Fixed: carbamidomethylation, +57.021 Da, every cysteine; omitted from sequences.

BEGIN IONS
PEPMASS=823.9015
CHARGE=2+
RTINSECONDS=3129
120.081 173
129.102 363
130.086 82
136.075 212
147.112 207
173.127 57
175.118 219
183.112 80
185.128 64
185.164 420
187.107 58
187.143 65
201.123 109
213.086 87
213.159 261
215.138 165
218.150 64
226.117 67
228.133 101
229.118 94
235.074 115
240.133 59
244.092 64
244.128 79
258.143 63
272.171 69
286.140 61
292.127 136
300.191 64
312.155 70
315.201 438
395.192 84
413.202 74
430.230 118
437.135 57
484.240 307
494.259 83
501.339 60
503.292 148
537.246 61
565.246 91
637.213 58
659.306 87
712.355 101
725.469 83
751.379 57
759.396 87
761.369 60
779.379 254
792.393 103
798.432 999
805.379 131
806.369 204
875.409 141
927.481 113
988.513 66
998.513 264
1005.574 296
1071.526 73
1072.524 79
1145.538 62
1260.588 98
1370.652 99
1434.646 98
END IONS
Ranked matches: {"[+26.0157]-VGETVM[+15.9949]IYHSQANR": "70%", "something unlisted": "30%"}
Measured neutral mass: 1645.788 Da
Explained peaks: 175.118 y1, 712.355 y6, 875.409 y7, 183.112 b2, 312.155 b3, 413.202 b4, 659.306 b6, 1072.524 b9, 1071.526 y9-CH4SO, 395.192 b4-H2O, 494.259 b5-H2O, 136.075 Y immonium

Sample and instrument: The enzyme used for digestion was trypsin. Acquisition details: instrument Q Exactive Plus, fragmentation HCD.